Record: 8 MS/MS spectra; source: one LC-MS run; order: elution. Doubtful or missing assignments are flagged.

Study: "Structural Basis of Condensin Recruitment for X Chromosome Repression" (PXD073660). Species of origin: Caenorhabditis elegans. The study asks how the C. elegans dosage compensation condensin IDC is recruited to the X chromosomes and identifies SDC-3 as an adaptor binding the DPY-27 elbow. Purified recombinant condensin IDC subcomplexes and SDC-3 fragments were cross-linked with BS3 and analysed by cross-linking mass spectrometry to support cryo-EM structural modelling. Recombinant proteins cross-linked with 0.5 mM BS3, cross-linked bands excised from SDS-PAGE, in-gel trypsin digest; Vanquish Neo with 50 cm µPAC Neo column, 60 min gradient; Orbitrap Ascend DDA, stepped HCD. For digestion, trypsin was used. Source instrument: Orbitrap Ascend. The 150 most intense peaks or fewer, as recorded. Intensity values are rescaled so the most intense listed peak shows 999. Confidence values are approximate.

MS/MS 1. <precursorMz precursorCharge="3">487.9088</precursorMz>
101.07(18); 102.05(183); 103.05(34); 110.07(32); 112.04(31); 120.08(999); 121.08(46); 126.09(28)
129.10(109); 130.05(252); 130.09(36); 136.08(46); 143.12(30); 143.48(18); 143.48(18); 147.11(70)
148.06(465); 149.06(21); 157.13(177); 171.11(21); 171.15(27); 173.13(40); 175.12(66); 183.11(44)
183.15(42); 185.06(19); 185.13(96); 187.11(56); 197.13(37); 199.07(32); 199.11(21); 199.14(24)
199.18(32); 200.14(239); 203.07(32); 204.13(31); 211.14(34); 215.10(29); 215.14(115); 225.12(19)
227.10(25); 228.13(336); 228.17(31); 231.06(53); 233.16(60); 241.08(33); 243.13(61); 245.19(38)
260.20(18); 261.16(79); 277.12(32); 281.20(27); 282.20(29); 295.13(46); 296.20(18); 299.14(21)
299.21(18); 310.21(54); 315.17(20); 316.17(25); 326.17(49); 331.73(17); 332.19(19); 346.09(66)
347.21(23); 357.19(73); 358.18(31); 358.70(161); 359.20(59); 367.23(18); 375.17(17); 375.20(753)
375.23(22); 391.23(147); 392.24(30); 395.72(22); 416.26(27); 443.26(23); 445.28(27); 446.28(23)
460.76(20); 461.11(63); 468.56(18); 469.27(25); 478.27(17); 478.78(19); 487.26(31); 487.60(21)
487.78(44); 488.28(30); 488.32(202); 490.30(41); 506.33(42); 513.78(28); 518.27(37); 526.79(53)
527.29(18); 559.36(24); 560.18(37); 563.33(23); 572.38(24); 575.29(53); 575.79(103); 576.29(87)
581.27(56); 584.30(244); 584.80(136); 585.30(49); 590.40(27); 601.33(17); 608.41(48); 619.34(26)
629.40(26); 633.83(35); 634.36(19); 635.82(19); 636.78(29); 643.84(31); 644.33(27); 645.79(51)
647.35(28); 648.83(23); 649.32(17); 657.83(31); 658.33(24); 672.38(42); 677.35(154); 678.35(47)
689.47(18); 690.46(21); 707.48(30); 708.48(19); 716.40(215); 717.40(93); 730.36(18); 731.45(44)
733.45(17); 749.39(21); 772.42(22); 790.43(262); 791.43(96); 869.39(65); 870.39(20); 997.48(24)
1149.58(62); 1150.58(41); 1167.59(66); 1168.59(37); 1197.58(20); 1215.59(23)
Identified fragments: 102.05 Imm-E, 120.08 Imm-F, 121.08 Imm-F 13C, 130.05 y1-H2O, 143.12 a1, 148.06 y1, 149.06 y1 13C, 171.11 b1, 277.12 y2-H2O, 281.20 b2-H2O, 295.13 y2, 296.20 b5-NH3^2, 299.21 b2, 310.21 internal-PIV, 346.09 internal-DDD, 460.76 b8-NH3^2, 461.11 internal-DDDD, 469.27 b8^2, 518.27 b9-NH3^2, 526.79 b9^2, 527.29 b9^2 13C, 575.29 b10-H2O^2, 575.79 b10-NH3^2, 576.29 b10-NH3^2 13C, 584.30 b10^2, 584.80 b10^2 13C, 585.30 b10^2 13C2, 590.40 b5-H2O, 608.41 b5, 648.83 b11-H2O^2, 657.83 b11^2, 658.33 b11^2 13C, 689.47 b6-H2O, 690.46 b6-NH3, 707.48 b6, 708.48 b6 13C, 1149.58 b10-H2O, 1150.58 b10-H2O 13C, 1167.59 b10, 1168.59 b10 13C
Leading candidate: [Acetyl]-KKPIVVDDDDFE [75%] / KK[Acetyl]PIVVDDDDFE [5%] / none of these [20%]
The doubt is over which residue is modified.
Neutral mass: 1460.705 Da

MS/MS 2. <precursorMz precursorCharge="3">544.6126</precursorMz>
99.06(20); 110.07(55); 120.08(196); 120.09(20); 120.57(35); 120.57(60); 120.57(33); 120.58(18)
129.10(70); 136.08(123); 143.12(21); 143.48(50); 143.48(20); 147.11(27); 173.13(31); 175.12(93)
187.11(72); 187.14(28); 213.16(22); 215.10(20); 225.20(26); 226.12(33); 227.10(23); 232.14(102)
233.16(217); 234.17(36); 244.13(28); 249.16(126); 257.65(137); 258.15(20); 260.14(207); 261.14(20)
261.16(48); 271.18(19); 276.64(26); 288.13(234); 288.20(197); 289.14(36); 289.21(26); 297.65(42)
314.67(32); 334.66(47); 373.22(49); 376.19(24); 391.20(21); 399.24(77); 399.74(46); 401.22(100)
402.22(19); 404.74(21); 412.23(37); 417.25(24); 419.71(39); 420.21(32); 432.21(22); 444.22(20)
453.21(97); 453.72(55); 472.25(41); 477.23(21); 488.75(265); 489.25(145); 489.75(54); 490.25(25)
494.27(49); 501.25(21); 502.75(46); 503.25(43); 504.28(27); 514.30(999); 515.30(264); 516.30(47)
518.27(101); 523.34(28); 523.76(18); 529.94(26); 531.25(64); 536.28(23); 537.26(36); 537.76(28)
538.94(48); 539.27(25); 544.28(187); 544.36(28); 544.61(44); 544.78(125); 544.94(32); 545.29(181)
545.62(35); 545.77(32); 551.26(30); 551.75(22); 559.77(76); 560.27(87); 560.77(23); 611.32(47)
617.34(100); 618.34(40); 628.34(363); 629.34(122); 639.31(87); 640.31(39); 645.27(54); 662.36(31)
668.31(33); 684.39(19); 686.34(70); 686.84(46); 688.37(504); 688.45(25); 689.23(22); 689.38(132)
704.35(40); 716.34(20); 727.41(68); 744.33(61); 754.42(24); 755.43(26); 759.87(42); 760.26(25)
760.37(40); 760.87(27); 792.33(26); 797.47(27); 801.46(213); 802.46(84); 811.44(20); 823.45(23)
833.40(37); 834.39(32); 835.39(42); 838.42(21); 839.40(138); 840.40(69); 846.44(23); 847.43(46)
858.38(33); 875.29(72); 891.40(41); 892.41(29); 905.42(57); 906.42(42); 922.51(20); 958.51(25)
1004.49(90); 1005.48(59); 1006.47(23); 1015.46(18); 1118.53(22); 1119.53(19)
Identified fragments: 110.07 Imm-H, 120.08 Imm-F, 175.12 y1, 227.10 internal-PE, 233.16 a2, 234.17 a2 13C, 244.13 b4-NH3^2, 257.65 y4^2, 258.15 y4^2 13C, 261.16 b2, 271.18 y2-NH3, 288.20 y2, 289.21 y2 13C, 314.67 y5^2, 376.19 b3, 391.20 internal-FDK, 399.24 y3-H2O, 417.25 y3, 453.21 b7^2, 453.72 b7^2 13C, 494.27 internal-DKIH, 502.75 b8^2, 503.25 b8^2 13C, 504.28 b4, 514.30 y4, 515.30 y4 13C, 516.30 y4 13C2, 538.94 parent-NH3^3, 551.26 b9-NH3^2, 551.75 b9-NH3^2 13C, 559.77 b9^2, 560.27 b9^2 13C, 560.77 b9^2 13C2, 611.32 y5-NH3, 628.34 y5, 629.34 y5 13C, 686.34 y11^2, 686.84 y11^2 13C, 727.41 y6, 754.42 b6, 759.87 y12^2, 760.37 y12^2 13C, 760.87 y12^2 13C2, 905.42 b7, 906.42 b7 13C, 1004.49 b8, 1015.46 y8, 1118.53 b9, 1119.53 b9 13C
Leading candidate: LFDKIHC[Trioxidation]VNPEIR [90%]
Mods: trioxidation on C7; Monoisotopic mass: 1630.8137 Da; Matched intensity: 42%; Bonds covered: 12 of 12; Neutral mass: 1630.816 Da

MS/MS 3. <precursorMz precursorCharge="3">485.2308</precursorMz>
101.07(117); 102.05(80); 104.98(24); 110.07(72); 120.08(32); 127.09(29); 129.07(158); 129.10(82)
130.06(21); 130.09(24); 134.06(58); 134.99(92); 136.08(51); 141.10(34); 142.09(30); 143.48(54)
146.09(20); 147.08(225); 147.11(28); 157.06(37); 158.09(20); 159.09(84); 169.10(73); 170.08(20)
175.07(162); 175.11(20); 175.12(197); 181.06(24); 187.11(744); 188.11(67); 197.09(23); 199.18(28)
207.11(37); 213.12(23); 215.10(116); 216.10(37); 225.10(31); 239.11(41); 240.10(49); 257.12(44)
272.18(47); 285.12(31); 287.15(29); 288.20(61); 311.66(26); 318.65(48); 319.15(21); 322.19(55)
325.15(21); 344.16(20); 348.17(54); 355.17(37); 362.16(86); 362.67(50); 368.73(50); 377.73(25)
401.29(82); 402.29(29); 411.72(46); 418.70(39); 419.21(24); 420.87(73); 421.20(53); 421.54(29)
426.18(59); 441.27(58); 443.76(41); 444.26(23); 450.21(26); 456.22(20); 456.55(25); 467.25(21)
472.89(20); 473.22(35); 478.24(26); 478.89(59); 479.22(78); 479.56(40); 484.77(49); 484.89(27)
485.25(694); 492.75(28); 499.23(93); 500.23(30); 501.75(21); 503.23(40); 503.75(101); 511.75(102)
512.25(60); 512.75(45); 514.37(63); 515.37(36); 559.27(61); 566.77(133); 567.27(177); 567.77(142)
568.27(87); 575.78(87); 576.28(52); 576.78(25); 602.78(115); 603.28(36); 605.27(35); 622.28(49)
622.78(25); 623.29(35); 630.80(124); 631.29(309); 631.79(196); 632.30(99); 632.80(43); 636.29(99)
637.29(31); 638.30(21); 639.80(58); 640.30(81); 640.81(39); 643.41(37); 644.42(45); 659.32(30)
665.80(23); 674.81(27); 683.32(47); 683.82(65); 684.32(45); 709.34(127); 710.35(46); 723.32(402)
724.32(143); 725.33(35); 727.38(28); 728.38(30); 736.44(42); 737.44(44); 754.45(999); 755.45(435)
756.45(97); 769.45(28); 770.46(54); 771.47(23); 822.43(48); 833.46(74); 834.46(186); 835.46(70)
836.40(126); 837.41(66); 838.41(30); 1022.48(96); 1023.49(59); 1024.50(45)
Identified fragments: no ion series assigned
Leading candidate: unassigned
Neutral mass: 1452.671 Da

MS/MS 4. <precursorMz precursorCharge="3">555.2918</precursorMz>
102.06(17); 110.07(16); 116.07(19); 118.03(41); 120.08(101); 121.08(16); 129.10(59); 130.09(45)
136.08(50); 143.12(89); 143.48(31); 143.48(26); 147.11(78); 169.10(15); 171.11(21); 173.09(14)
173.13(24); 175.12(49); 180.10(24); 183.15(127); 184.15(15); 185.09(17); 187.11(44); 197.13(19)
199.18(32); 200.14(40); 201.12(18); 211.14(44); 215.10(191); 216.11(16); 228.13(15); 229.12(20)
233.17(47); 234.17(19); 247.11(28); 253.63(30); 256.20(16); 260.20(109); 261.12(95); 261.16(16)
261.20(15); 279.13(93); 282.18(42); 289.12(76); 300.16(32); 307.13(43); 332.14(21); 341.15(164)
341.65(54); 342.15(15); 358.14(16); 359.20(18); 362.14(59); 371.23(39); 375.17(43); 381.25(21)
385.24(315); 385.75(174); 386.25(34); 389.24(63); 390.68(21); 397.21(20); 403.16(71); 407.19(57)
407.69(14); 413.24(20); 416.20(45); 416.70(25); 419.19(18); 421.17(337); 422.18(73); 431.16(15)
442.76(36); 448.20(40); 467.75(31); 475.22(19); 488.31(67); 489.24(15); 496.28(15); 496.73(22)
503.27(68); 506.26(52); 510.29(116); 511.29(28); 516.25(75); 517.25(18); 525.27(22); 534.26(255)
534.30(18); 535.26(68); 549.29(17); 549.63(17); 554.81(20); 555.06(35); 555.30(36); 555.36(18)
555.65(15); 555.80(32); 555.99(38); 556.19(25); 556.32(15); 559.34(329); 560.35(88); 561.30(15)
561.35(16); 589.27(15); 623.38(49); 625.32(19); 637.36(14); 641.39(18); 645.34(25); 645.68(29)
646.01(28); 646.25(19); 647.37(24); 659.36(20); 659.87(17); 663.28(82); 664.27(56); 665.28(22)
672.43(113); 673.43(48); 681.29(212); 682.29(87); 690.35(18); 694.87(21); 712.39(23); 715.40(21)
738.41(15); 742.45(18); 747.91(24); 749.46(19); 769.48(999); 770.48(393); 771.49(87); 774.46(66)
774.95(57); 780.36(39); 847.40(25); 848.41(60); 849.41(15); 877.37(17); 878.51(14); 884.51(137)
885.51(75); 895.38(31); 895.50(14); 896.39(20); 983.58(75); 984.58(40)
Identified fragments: 102.06 Imm-E, 116.07 a1, 129.10 y1-H2O, 130.09 y1-NH3, 136.08 Imm-Y, 143.12 internal-AV-CO, 147.11 y1, 171.11 internal-AV, 183.15 internal-PI-CO, 184.15 internal-PI-CO 13C, 187.11 internal-VD-CO, 200.14 internal-NI-CO, 201.12 internal-VE-CO, 211.14 internal-PI, 215.10 internal-VD, 216.11 internal-VD 13C, 228.13 internal-NI, 229.12 internal-VE, 247.11 internal-M[Oxidation]V, 260.20 y2, 261.12 internal-IM[Oxidation], 261.20 y2 13C, 279.13 a2, 282.18 internal-PIA, 289.12 b2-H2O, 300.16 internal-AVE, 307.13 b2, 362.14 internal-M[Oxidation]VD, 371.23 y3-H2O, 375.17 internal-NIM[Oxidation], 381.25 internal-PIAV, 385.24 y7^2, 385.75 y7^2 13C, 386.25 y7^2 13C2, 389.24 y3, 397.21 internal-DPIA, 403.16 b3-H2O, 413.24 internal-IAVE, 421.17 b3, 422.18 b3 13C, 442.76 y8^2, 475.22 internal-IM[Oxidation]VD, 488.31 y4, 506.26 a4, 510.29 internal-PIAVE, 511.29 internal-PIAVE 13C, 516.25 b4-H2O, 517.25 b4-H2O 13C, 534.26 b4, 535.26 b4 13C, 559.34 y5, 560.35 y5 13C, 561.35 y5 13C2, 623.38 internal-PIAVEI, 663.28 b5-H2O, 672.43 y6, 673.43 y6 13C, 681.29 b5, 682.29 b5 13C, 769.48 y7, 770.48 y7 13C, 771.49 y7 13C2, 780.36 b6, 877.37 b7-H2O, 884.51 y8, 885.51 y8 13C, 895.38 b7, 896.39 b7 13C, 983.58 y9, 984.58 y9 13C
Leading candidate: [Acetyl]-TYNIM[Oxidation]VDPIAVEIK [65%] / none of these [35%]
Neutral mass: 1662.854 Da

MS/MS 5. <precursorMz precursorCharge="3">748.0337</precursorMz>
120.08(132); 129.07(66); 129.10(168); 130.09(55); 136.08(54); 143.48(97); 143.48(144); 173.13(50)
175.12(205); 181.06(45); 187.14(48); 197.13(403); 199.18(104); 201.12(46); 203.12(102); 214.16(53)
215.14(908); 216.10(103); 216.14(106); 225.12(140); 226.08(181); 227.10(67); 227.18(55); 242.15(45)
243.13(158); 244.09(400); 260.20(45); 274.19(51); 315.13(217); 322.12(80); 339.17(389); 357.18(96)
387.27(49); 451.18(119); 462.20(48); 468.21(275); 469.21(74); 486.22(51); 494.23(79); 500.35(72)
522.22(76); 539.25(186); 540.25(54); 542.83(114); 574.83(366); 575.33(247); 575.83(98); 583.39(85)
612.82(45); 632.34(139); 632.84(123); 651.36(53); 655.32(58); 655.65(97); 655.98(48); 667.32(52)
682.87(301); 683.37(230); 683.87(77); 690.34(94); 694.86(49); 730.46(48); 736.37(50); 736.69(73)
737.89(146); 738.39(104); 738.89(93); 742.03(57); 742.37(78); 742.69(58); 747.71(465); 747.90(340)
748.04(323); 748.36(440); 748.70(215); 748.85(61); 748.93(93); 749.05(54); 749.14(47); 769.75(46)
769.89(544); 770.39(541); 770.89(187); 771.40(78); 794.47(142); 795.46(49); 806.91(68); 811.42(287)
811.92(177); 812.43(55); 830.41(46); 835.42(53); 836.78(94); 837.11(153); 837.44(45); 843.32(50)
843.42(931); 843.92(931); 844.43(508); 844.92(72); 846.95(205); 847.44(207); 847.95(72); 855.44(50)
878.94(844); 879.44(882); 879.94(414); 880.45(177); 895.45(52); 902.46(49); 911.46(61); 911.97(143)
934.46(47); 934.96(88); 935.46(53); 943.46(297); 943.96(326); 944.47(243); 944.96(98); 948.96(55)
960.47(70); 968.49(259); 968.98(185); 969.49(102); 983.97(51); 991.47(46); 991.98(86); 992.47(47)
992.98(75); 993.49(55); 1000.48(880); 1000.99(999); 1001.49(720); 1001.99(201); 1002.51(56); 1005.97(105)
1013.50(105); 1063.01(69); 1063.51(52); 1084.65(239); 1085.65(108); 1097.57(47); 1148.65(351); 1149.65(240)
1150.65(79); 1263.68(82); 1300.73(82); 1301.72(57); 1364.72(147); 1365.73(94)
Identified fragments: no ion series assigned
Leading candidate: not identified
Neutral mass: 2241.079 Da

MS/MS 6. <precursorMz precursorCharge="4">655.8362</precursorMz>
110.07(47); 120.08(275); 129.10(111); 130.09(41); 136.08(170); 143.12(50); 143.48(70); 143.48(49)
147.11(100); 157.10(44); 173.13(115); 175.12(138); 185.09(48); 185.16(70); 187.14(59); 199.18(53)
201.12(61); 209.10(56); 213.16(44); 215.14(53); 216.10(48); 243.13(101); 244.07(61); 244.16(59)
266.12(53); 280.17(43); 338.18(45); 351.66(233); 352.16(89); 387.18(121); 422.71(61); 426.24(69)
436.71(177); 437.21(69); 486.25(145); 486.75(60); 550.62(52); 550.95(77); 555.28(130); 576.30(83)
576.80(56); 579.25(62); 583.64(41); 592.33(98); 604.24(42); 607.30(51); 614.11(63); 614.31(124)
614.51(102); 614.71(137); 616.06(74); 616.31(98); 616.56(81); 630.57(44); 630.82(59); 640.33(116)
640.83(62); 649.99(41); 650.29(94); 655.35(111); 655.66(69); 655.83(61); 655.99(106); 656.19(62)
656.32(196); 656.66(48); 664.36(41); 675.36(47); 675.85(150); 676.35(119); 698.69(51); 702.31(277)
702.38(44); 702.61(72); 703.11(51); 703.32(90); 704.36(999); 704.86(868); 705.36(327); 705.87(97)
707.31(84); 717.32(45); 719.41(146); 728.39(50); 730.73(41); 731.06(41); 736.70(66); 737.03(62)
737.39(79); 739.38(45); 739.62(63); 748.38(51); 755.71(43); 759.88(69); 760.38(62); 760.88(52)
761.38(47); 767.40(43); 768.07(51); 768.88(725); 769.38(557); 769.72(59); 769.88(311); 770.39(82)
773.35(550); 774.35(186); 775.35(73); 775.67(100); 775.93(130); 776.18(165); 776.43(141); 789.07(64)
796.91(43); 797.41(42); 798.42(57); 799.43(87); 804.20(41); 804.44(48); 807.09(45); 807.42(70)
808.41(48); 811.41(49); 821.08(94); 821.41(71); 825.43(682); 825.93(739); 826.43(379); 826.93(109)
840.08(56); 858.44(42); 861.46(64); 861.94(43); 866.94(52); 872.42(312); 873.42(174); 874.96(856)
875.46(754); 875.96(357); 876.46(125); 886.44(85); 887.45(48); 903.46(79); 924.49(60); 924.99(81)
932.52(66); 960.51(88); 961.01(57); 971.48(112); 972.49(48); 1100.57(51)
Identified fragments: 136.08 Imm-Y, 157.10 a2, 173.13 internal-SI-CO, 175.12 y1, 185.09 b2, 185.16 internal-VL-CO, 201.12 internal-SI, 213.16 internal-VL, 215.14 internal-LE-CO, 243.13 internal-LE, 280.17 b3-H2O, 426.24 b4, 550.62 y14^3, 550.95 y14^3 13C, 555.28 b5, 576.30 y9^2, 576.80 y9^2 13C, 583.64 y15^3, 640.33 y10^2, 640.83 y10^2 13C, 655.83 parent^4, 675.85 y11^2, 676.35 y11^2 13C, 702.31 b6, 704.36 y12^2, 704.86 y12^2 13C, 705.36 y12^2 13C2, 705.87 y12^2 13C3, 748.38 y6-NH3, 759.88 y13-H2O^2, 760.38 y13-H2O^2 13C, 760.88 y13-H2O^2 13C2, 761.38 y13-H2O^2 13C3, 768.88 y13^2, 769.38 y13^2 13C, 769.88 y13^2 13C2, 770.39 y13^2 13C3, 773.35 b7, 774.35 b7 13C, 808.41 b8-CH4SO, 825.43 y14^2, 825.93 y14^2 13C, 826.43 y14^2 13C2, 826.93 y14^2 13C3, 861.46 y7-NH3, 872.42 b8, 873.42 b8 13C, 874.96 y15^2, 875.46 y15^2 13C, 875.96 y15^2 13C2, 876.46 y15^2 13C3, 924.49 y16^2, 924.99 y16^2 13C, 971.48 b9, 972.49 b9 13C
Leading candidate: [Delta:H(2)C(2)]-ASIQEM[Oxidation]AVVLEGAQC[Carbamidomethyl]IIGYRVDR [80%] / none of these [20%]
Neutral mass: 2619.316 Da

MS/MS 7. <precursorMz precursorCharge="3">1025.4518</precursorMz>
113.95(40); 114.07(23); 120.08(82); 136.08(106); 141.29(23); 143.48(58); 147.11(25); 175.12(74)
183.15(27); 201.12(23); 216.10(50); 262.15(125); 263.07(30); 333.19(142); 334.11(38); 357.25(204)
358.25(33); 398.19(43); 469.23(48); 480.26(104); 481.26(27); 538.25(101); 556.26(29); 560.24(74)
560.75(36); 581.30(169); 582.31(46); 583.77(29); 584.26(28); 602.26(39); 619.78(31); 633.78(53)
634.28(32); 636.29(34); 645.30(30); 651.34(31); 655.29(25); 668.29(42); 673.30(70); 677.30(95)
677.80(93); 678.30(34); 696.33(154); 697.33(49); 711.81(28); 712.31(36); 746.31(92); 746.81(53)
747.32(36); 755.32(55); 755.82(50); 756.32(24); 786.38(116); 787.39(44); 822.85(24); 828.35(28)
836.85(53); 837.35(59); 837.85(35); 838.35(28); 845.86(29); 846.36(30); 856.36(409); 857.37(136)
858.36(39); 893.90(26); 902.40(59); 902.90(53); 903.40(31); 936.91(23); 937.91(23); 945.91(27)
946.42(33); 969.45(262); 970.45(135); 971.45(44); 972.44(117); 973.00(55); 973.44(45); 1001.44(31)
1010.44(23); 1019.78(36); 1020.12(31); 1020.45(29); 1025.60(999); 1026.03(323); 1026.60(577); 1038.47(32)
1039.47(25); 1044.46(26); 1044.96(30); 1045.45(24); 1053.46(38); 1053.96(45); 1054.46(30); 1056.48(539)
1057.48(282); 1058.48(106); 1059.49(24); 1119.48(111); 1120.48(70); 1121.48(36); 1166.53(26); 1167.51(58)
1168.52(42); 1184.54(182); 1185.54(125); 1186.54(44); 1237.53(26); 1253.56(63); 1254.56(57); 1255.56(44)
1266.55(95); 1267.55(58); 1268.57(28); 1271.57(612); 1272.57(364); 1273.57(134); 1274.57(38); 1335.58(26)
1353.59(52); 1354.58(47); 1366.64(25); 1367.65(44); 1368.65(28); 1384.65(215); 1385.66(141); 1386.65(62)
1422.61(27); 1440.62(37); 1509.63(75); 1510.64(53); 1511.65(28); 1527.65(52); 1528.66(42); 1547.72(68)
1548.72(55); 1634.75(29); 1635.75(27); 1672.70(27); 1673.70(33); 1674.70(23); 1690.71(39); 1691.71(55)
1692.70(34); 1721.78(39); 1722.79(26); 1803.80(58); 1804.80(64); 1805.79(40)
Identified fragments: 120.08 Imm-F, 136.08 Imm-Y, 175.12 y1, 201.12 internal-LS, 216.10 internal-SQ, 262.15 y2, 263.07 internal-DM[Oxidation], 333.19 y3, 334.11 b3-H2O, 480.26 y4, 481.26 y4 13C, 560.24 b10^2, 560.75 b10^2 13C, 581.30 y5, 582.31 y5 13C, 583.77 y10-H2O^2, 584.26 y10-H2O^2 13C, 602.26 b5, 633.78 b11^2, 634.28 b11^2 13C, 636.29 y11^2, 655.29 b6-H2O, 668.29 b12-H2O^2, 673.30 b6, 677.30 b12^2, 677.80 b12^2 13C, 678.30 b12^2 13C2, 696.33 y6, 697.33 y6 13C, 711.81 b13-H2O^2, 712.31 b13-H2O^2 13C, 755.32 b14-H2O^2, 755.82 b14-H2O^2 13C, 756.32 b14-H2O^2 13C2, 786.38 b7, 787.39 b7 13C, 836.85 b15-H2O^2, 837.35 b15-H2O^2 13C, 837.85 b15-H2O^2 13C2, 838.35 b15-H2O^2 13C3, 845.86 b15^2, 846.36 b15^2 13C, 856.36 y7, 857.37 y7 13C, 902.40 b16^2, 902.90 b16^2 13C, 936.91 b17-H2O^2, 945.91 b17^2, 946.42 b17^2 13C, 969.45 y8, 970.45 y8 13C, 971.45 y8 13C2, 972.44 b9, 973.44 b9 13C, 1001.44 b18-NH3^2, 1019.78 parent-NH3^3, 1020.12 parent-NH3^3 13C, 1020.45 parent-NH3^3 13C2, 1038.47 y9-H2O, 1039.47 y9-H2O 13C, 1044.46 b19-H2O^2, 1044.96 b19-H2O^2 13C, 1045.45 b19-H2O^2 13C2, 1053.46 b19^2, 1053.96 b19^2 13C, 1054.46 b19^2 13C2, 1056.48 y9, 1057.48 y9 13C, 1058.48 y9 13C2, 1059.49 y9 13C3, 1119.48 b10, 1120.48 b10 13C, 1121.48 b10 13C2, 1166.53 y10-H2O, 1167.51 y10-NH3, 1168.52 y10-NH3 13C, 1184.54 y10, 1185.54 y10 13C, 1186.54 y10 13C2, 1253.56 y11-H2O, 1254.56 y11-H2O 13C, 1255.56 y11-H2O 13C2, 1266.55 b11, 1267.55 b11 13C, 1271.57 y11, 1272.57 y11 13C, 1273.57 y11 13C2, 1274.57 y11 13C3, 1335.58 b12-H2O, 1353.59 b12, 1354.58 b12 13C, 1366.64 y12-H2O, 1384.65 y12, 1385.66 y12 13C, 1386.65 y12 13C2, 1422.61 b13-H2O, 1440.62 b13, 1509.63 b14-H2O, 1510.64 b14-H2O 13C, 1511.65 b14-H2O 13C2, 1527.65 b14, 1528.66 b14 13C, 1547.72 y13, 1548.72 y13 13C, 1634.75 y14, 1635.75 y14 13C, 1672.70 b15-H2O, 1673.70 b15-H2O 13C, 1674.70 b15-H2O 13C2, 1690.71 b15, 1691.71 b15 13C, 1692.70 b15 13C2, 1721.78 y15, 1722.79 y15 13C, 1803.80 b16, 1804.80 b16 13C
Leading candidate: M[Dioxidation]STLHALADM[Oxidation]FSSSYLSQSLC[Carbamidomethyl]DTFASR [85%] / none of these [15%]
Mods: dioxidation on M1, oxidation on M10 and carbamidomethylation on C21; Monoisotopic mass: 3073.3467 Da; Matched intensity: 73%; Bonds covered: 21 of 26; Neutral mass: 3073.334 Da

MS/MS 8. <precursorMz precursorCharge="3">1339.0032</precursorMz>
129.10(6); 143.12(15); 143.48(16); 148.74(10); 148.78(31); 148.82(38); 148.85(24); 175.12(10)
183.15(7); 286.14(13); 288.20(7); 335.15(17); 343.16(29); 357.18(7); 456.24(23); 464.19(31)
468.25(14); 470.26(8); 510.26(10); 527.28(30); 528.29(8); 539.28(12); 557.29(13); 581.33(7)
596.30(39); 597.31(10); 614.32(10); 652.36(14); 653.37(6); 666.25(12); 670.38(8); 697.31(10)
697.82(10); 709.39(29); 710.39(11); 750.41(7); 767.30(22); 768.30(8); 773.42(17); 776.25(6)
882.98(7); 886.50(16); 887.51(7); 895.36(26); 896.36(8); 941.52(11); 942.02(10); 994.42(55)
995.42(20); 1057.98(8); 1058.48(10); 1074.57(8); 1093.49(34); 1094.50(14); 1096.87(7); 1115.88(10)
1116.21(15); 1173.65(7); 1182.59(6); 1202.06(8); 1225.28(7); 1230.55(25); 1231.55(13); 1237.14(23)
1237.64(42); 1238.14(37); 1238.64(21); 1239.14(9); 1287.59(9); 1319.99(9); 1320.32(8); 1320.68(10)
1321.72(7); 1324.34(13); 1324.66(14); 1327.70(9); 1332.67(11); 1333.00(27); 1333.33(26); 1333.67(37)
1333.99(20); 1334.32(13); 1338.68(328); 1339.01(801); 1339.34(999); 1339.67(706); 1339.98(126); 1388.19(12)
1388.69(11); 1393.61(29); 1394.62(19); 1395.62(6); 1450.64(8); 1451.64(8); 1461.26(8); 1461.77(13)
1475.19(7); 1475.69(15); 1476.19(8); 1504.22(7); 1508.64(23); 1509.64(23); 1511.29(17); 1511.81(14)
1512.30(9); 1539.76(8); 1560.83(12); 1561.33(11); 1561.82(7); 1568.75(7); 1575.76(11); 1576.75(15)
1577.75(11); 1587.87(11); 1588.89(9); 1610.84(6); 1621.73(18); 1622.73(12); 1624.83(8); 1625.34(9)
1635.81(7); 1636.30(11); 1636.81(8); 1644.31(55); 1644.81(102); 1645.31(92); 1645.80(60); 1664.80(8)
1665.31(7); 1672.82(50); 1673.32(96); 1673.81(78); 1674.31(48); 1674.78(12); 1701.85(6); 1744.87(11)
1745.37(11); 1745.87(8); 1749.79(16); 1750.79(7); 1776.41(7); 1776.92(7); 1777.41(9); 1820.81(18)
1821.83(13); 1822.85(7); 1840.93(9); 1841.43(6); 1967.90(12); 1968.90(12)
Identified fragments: 143.12 a2, 175.12 y1, 286.14 b3, 335.15 y2, 357.18 internal-QLD, 464.19 y3, 470.26 b5, 539.28 b6-H2O, 557.29 b6, 652.36 b7-H2O, 653.37 b7-H2O 13C, 666.25 y5, 670.38 b7, 697.31 y11^2, 697.82 y11^2 13C, 767.30 y6, 768.30 y6 13C, 895.36 y7, 896.36 y7 13C, 994.42 y8, 995.42 y8 13C, 1057.98 y17^2, 1058.48 y17^2 13C, 1093.49 y9, 1094.50 y9 13C, 1230.55 y10, 1231.55 y10 13C, 1393.61 y11, 1394.62 y11 13C, 1395.62 y11 13C2, 1475.19 y25^2, 1475.69 y25^2 13C, 1476.19 y25^2 13C2, 1508.64 y12, 1509.64 y12 13C, 1511.29 b27^2, 1560.83 b28^2, 1561.33 b28^2 13C, 1561.82 b28^2 13C2, 1621.73 y13, 1622.73 y13 13C, 1624.83 b29^2, 1625.34 b29^2 13C, 1664.80 y28-NH3^2, 1665.31 y28-NH3^2 13C, 1749.79 y14, 1750.79 y14 13C, 1776.41 b32^2, 1776.92 b32^2 13C, 1777.41 b32^2 13C2, 1820.81 y15, 1821.83 y15 13C, 1840.93 b33^2, 1841.43 b33^2 13C, 1967.90 y16, 1968.90 y16 13C
Leading candidate: LGDLASIPIK[Carboxymethyl]FDTAISTVFFAQLDYHVVQTSDEC[Carbamidomethyl]R [70%] / none of these [30%]
Neutral mass: 4013.988 Da